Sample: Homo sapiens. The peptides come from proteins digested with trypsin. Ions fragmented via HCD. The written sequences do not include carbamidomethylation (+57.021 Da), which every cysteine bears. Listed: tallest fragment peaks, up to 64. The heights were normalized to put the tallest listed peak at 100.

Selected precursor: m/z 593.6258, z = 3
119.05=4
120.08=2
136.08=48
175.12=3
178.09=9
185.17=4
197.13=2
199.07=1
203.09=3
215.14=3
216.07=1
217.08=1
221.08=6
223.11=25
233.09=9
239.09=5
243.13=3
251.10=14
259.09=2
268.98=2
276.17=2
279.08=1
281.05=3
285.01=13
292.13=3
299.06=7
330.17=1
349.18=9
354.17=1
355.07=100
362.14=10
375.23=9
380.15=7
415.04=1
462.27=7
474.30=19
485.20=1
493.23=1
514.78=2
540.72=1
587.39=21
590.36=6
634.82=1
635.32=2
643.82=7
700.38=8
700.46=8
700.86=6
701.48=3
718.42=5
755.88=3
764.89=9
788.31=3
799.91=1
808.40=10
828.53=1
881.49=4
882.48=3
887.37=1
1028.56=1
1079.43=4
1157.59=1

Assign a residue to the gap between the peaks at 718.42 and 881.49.
The gap equals 163.07 and corresponds to tyrosine (Y), which has a residue mass of 163.06.

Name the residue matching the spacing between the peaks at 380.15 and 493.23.
gap=113.08; residue=leucine or isoleucine (L/I); residue mass=113.08

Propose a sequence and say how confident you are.
YSEIEEFYQKLSSR
ID confidence: 99%

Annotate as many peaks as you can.
120.08 immonium F
136.08 immonium Y
175.12 y1
199.07 int. SE-H2O
215.14 int. EI-CO
217.08 int. SE
223.11 a2
233.09 b2-H2O
243.13 int. EI
251.10 b2
259.09 int. EE
292.13 int. YQ
330.17 int. SEI
349.18 y3
362.14 b3-H2O
380.15 b3
462.27 y4
493.23 b4
514.78 y8++
590.36 y5
634.82 y10-H2O++
643.82 y10++
718.42 y6
755.88 y12-H2O++
764.89 y12++
808.40 y13++
881.49 y7
1157.59 y9

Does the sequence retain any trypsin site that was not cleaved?
The count is 1, after K10.

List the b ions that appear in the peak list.
b2, b3 and b4.

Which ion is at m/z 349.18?
Assignment for m/z 349.18: y3, i.e. the last 3 residues (SSR), charge 1+.